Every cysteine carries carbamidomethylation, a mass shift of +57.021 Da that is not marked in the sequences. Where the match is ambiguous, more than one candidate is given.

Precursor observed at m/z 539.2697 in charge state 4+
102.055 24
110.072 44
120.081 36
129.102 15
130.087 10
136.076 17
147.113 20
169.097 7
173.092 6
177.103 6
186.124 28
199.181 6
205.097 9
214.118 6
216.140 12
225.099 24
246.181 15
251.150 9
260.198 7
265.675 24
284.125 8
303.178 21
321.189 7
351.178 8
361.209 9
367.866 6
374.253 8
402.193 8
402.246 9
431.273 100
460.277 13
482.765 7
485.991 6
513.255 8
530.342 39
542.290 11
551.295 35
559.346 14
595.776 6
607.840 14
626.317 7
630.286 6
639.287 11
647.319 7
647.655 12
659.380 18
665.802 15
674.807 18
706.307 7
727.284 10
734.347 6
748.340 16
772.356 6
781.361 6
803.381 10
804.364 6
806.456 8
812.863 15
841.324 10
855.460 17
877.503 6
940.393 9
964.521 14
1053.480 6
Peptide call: NVHM[Oxidation]NDNVLHSAFEVGARK
Certainty: 0.99
Modifications: oxidation on M4 | Formula: C91H144N30O29S | Theoretical neutral mass: 2153.0436 Da | Explained intensity: 74% | Neutral mass: 2153.050 Da
Fragment assignments: 147.113 y1 | 374.253 y3 | 431.273 y4 | 216.140 y4++ | 530.342 y5 | 265.675 y5++ | 659.380 y6 | 806.456 y7 | 964.521 y9 | 482.765 y9++ | 551.295 y10++ | 367.866 y10+++ | 607.840 y11++ | 647.655 y17+++ | 485.991 y17++++ | 214.118 b2 | 351.178 b3 | 727.284 b6 | 841.324 b7 | 940.393 b8 | 1053.480 b9 | 595.776 b10++ | 639.287 b11++ | 674.807 b12++ | 748.340 b13++ | 812.863 b14++ | 129.102 y1-H2O | 130.087 y1-NH3 | 321.189 y6-H2O++ | 542.290 y10-H2O++ | 630.286 b11-H2O++ | 665.802 b12-H2O++ | 186.124 a2 | 225.099 int(HS) | 251.150 int(LH) | 102.055 imm(E) | 110.072 imm(H) | 120.081 imm(F)

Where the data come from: The sample was prepared from Homo sapiens. The sample: method: Q Exactive, LC-MS/MS. The digest was prepared with trypsin. How were the ions fragmented? By HCD.